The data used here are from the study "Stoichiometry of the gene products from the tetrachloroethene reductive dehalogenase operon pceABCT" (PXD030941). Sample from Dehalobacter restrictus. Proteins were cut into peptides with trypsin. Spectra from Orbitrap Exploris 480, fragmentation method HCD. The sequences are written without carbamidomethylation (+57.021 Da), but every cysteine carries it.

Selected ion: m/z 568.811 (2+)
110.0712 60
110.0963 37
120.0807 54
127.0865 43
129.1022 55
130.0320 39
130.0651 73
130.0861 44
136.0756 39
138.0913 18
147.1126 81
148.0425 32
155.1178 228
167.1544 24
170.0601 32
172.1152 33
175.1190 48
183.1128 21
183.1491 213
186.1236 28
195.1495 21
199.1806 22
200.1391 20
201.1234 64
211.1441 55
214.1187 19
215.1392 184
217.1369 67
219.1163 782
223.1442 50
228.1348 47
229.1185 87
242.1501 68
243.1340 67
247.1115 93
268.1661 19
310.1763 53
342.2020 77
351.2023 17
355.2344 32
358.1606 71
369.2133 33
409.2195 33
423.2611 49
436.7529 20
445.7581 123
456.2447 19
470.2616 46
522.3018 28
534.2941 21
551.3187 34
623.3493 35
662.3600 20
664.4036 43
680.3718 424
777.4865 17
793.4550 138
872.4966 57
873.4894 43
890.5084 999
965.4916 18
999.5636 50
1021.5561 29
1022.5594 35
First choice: M[Oxidation]VPIGTIFSR
Confidence: very strong, 99%
Other possibilities: none found
Mods: oxidation on M1; Calculated monoisotopic mass: 1135.6060 Da; Matched intensity: 63%; Backbone bonds with an ion: 7 of 9; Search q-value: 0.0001; Precursor neutral mass: 1135.607 Da; Stretches of unproven order: M1-V2, F8-S9
Matched peaks: {"120.0807": "immonium F", "175.1190": "y1", "183.1128": "b2-CH4SO", "183.1491": "internal PI-CO", "211.1441": "internal PI", "215.1392": "internal TI", "219.1163": "a2", "247.1115": "b2", "268.1661": "internal PIG", "369.2133": "internal PIGT", "409.2195": "y3", "436.7529": "y8-H2O(2+)", "445.7581": "y8(2+)", "522.3018": "y4", "623.3493": "y5", "662.3600": "y6-H2O", "680.3718": "y6", "793.4550": "y7", "872.4966": "y8-H2O", "873.4894": "y8-NH3", "890.5084": "y8"}
Looks chimeric with: LEDIIQIYK/2 at m/z 567.82, with y1 147.1126, b2 243.1340, y2 310.1763, b3 358.1606, y3 423.2611, y4 551.3187, y5 664.4036, y6 777.4865, y8 1021.5561